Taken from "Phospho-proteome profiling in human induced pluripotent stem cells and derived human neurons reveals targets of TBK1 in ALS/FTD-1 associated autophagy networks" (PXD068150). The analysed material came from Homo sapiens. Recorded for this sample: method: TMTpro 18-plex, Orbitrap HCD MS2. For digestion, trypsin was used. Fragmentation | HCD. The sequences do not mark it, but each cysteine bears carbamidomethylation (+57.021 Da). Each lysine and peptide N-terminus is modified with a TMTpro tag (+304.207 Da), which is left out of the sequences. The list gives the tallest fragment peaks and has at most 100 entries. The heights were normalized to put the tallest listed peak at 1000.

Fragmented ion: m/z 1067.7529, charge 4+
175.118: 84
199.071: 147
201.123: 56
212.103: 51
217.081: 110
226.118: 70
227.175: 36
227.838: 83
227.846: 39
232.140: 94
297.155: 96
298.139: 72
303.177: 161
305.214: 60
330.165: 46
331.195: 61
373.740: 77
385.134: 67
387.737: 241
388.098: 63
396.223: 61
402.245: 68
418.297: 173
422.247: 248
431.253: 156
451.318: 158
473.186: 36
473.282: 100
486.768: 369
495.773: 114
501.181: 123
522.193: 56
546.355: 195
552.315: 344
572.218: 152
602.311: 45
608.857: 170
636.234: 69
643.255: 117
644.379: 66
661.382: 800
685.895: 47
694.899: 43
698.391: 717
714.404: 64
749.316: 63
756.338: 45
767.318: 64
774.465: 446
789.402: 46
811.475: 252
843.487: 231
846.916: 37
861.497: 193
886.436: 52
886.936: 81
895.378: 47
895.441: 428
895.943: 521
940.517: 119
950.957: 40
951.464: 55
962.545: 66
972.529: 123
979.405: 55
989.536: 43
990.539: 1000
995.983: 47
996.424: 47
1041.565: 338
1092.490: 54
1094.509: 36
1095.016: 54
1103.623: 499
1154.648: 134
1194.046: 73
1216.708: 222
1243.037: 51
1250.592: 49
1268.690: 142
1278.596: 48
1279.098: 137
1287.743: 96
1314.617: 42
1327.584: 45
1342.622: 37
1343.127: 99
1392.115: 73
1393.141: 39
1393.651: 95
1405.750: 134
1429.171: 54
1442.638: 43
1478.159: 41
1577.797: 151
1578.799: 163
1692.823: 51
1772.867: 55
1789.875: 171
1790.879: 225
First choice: LQDISELLATGAGLS(ph)ES(ph)EAEPDGDHNITELPQAVAGR
Confidence in the match: uncertain, 55%
Could also be: LQDISELLAT(ph)GAGLSES(ph)EAEPDGDHNITELPQAVAGR [outside chance, 30%]; LQDISELLAT(ph)GAGLS(ph)ESEAEPDGDHNITELPQAVAGR [outside chance, 10%]
The fragments leave the site open.
Taxon: Homo sapiens
Fragment ions, taking the likeliest candidate:
mz,ion
175.118,y1
199.071,int SE-H2O
201.123,int IS
217.081,int SE
226.118,int PQ
227.175,int LL
232.140,y2
297.155,int PQA
298.139,int AEP
303.177,y3
305.214,tag ion
330.165,int ISE
385.134,int PDGD
396.223,int PQAV
402.245,y4
418.297,b1
473.282,y5
522.193,int PDGDH
546.355,b2
636.234,int PDGDHN
661.382,b3
698.391,y7
774.465,b4
789.402,y15^2
811.475,y8
843.487,b5-H2O
846.916,y16^2
861.497,b5
886.436,y17-H2O^2
886.936,y17-NH3^2
895.441,y17^2
895.943,y17^2 isotope
940.517,y9
950.957,y18-H2O^2
951.464,y18-H2O^2 isotope
962.545,a6
972.529,b6-H2O
990.539,b6
1041.565,y10
1094.509,y21-H3PO4^2
1095.016,y21-H3PO4^2 isotope
1103.623,b7
1154.648,y11
1216.708,b8
1268.690,y12
1287.743,b9
1327.584,y25-H3PO4^2
1405.750,y13
1577.797,y15
1578.799,y15 isotope
1692.823,y16
1789.875,y17
1790.879,y17 isotope